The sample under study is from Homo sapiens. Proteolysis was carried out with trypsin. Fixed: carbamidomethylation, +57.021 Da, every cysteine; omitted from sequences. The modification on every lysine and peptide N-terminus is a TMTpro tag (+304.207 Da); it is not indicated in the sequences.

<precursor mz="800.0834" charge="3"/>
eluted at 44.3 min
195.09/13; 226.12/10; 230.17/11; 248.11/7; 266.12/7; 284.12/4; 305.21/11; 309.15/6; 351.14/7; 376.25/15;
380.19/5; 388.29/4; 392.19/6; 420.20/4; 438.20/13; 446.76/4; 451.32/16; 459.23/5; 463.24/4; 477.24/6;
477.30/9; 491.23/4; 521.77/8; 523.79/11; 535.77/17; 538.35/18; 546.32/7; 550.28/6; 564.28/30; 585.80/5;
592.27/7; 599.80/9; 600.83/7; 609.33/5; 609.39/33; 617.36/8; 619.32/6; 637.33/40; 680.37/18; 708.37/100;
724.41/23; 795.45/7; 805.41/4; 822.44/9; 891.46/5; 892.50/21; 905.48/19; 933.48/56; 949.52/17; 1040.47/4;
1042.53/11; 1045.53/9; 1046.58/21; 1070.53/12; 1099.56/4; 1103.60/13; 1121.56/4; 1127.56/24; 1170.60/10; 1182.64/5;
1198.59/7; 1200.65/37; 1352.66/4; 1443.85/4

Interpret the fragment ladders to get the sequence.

The precursor at m/z 800.0834, charge 3+, has a neutral mass of 2397.228 Da.

Stepping through the y ions from the C-terminus, beginning from water plus a proton (19.018):
y1 451.32: +432.30 = K(+304.21)
y2 538.35: +87.03 = S
y3 609.39: +71.04 = A
y4 724.41: +115.02 = D
y5 795.45: +71.04 = A
y6 892.50: +97.05 = P
y7 949.52: +57.02 = G
y8 1046.58: +97.06 = P
y9 1103.60: +57.02 = G
y10 1200.65: +97.05 = P
From the final y ion to the whole peptide (MH+): 1197.59 = a stretch of undetermined residues

b ions read from the N-terminal end; the starting point is a proton (1.007):
b1 376.25: +375.24 = A with the terminal +304.21
b2 477.30: +101.05 = T
b3 637.33: +160.03 = C(+57.02)
b4 708.37: +71.04 = A
b5 805.41: +97.04 = P
b6 933.48: +128.07 = Q
b7 1070.53: +137.05 = H
b8 1127.56: +57.03 = G
b9 1198.59: +71.03 = A
b11 1352.66: +154.07 = possibly G + P

ATCAPQHGAPGPGPADASK is the matched peptide, and its calculated mass is 2397.236 Da.

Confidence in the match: high, 99%
Fragment assignments: internal-HG 195.09, internal-PQ 226.12, internal-QH 266.12, internal-PAD 284.12, intact tag 305.21, internal-PGPG 309.15, b1 376.25, internal-PQHG 420.20, internal-PGPAD 438.20, y6++ 446.76, y1 451.32, internal-PGPGPA 477.24, b2 477.30, internal-PQHGA 491.23, y8++ 523.79, b7++ 535.77, y2 538.35, b8++ 564.28, b9++ 599.80, y10++ 600.83, a3 609.33, y3 609.39, b3-H2O 619.32, b3 637.33, a4 680.37, b4 708.37, y4 724.41, y5 795.45, b5 805.41, y6 892.50, a6 905.48, b6 933.48, y7 949.52, a7 1042.53, y8 1046.58, b7 1070.53, a8 1099.56, y9 1103.60, b8 1127.56, a9 1170.60, y10-H2O 1182.64, b9 1198.59, y10 1200.65, b11 1352.66